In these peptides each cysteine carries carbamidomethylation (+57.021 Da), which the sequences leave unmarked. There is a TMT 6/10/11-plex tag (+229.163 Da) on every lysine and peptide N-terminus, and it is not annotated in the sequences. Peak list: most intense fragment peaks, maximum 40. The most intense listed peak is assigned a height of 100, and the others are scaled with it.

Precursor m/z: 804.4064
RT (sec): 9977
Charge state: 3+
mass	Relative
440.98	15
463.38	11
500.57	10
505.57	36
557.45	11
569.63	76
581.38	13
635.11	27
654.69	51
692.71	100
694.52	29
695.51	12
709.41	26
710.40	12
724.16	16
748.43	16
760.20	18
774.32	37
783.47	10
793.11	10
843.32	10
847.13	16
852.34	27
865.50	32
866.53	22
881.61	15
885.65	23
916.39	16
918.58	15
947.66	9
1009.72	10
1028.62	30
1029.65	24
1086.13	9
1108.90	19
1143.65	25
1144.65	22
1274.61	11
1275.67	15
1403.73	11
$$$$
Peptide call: LLTHWEQMDYGVQFTASR
Reliability: very strong, 99%
Modified residues: only the fixed ones; Elemental formula: C106[13C]4H164N27[15N]O31S; Explained intensity: 68%; From protein: ORM1-like protein 3 (ORMDL3, Q8N138); Taxon: Homo sapiens
Matched peaks: 581.38 (y5+), 709.41 (y6+), 865.50 (y8+), 1028.62 (y9+), 1143.65 (y10+), 1274.61 (y11+), 557.45 (b3+), 694.52 (b4+), 440.98 (b5++), 1009.72 (b6+), 505.57 (b6++), 569.63 (b7++), 635.11 (b8++), 692.71 (b9++), 774.32 (b10++), 852.34 (b12++), 916.39 (b13++), 695.51 (b4+ iso1), 710.40 (y6+ iso1), 866.53 (y8+ iso1), 1029.65 (y9+ iso1), 1144.65 (y10+ iso1)

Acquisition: Sample source (organism): Homo sapiens. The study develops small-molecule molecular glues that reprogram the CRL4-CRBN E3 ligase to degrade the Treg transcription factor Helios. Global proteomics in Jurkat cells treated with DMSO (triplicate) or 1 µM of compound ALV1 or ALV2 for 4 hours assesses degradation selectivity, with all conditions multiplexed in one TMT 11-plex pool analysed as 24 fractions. Sample details: run type: fraction series; strain: Jurkat; material: cells; health: T-cell acute lymphoblastic leukemia cell line; time: 4 hours; tmt channels: vehicle (DMSO) x3, ALV1 1 µM, ALV2 1 µM; fraction: 16. enzyme=trypsin. The peptide ions were fragmented by CID; the mass spectrometer was Orbitrap Fusion Lumos. Fragments were measured at unit resolution, so match them within 0.5 m/z.